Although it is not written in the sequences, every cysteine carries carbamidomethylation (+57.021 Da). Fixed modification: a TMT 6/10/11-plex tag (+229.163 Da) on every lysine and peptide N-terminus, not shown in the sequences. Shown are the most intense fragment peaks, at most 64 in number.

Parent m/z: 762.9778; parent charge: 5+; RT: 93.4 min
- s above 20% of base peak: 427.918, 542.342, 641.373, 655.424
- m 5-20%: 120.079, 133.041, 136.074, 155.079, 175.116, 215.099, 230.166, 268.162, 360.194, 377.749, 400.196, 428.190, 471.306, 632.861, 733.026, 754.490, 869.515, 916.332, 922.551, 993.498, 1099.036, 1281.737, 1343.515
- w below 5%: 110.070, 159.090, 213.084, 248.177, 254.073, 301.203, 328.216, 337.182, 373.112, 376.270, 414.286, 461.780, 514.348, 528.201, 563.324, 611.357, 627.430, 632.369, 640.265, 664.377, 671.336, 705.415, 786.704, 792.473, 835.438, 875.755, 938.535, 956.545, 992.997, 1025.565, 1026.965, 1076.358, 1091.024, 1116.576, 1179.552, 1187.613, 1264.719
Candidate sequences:
1) ALGALVDSCAPGLCPDWESWDPRKPVDNAR 99%
Mods: only the fixed ones | Intensity explained: 81% | Backbone bonds with an ion: 17 of 29 | From protein: Filamin-B (Flnb, Q80X90) | Position in protein: 170-199 | Species: Mus musculus | Precursor neutral mass: 3809.853 Da | Order not fixed by the main ion series: P11-C14, P15-D16, W17-E18, S19-D21, P22-K24, P25-D27, N28-A29
What each peak is: y9 2+ at 641.373, b5 at 655.424, b4 at 542.342, y9 3+ at 427.918, y9-NH3 2+ at 632.861, int. PG at 155.079, y3 at 360.194, b6 at 754.490, Imm-C(cam) at 133.041, b7 at 869.515, y16 2+ at 1099.036, int. PGL at 268.162, tag ion at 230.166, int. PRKPVD at 922.551, y14 2+ 13C at 993.498, int. VD at 215.099, int. PGLC at 428.190, b3 at 471.306, y1 at 175.116, y9 at 1281.737, y16 3+ at 733.026, y14 2+ at 992.997, a5 at 627.430, int. PD at 213.084, y6 at 671.336, a4 at 514.348, b8 at 956.545, y12 2+ at 835.438, y9-H2O 2+ at 632.369, int. PGLCPD at 640.265, int. PDWE at 528.201, b9 at 1116.576, b8-H2O at 938.535, y9-NH3 at 1264.719, b1 at 301.203, int. CPD at 373.112, b2 at 414.286, Imm-W at 159.090, b10 at 1187.613

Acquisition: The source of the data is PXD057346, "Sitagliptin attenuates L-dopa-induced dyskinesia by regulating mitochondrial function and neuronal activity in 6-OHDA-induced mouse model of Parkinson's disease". The sample was prepared from Mus musculus. Experimental condition: run type: fraction series; material: striatum; mixed conditions: vehicle + L-dopa and sitagliptin + L-dopa; fraction: fraction 09. For digestion, trypsin was used. The mass spectrometer used was Orbitrap Exploris 240, with HCD as the fragmentation method.